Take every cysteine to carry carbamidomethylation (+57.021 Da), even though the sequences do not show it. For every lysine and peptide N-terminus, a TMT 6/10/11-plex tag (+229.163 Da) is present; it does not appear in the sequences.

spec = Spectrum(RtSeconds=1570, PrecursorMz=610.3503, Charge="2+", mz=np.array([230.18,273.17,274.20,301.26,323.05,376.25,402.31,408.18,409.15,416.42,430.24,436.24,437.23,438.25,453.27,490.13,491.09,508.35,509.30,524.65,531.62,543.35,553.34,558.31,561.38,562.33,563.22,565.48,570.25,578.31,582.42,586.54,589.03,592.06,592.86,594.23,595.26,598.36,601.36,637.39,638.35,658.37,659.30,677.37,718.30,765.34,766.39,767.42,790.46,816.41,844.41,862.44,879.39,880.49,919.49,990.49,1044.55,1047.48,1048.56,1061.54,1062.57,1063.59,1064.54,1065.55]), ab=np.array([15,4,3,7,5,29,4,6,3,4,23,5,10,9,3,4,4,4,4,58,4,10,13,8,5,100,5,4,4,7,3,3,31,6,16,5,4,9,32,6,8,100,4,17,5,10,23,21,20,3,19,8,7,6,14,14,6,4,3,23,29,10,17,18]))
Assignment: AELDGEK
ID confidence: high
Monoisotopic mass: 1218.6862 Da | Error: -0.1 ppm | Explained intensity: 38% | Taxon: Homo sapiens
Peak assignments: 430.24 b2, 543.35 b3, 562.33 y3, 601.36 p-H2O(2+), 658.37 b4, 677.37 y4, 790.46 y5, 844.41 b6, 919.49 y6

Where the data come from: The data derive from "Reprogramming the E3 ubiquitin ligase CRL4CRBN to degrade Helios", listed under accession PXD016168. Taxonomy: Homo sapiens. Recorded for this sample: run type: fraction series; strain: Jurkat; material: cells; health: T-cell acute lymphoblastic leukemia cell line; time: 4 hours; tmt channels: vehicle (DMSO) x3, ALV1 1 µM, ALV2 1 µM; fraction: 4. Proteolysis was carried out with trypsin. The fragmentation method was CID, and the measurements were made on Orbitrap Fusion Lumos.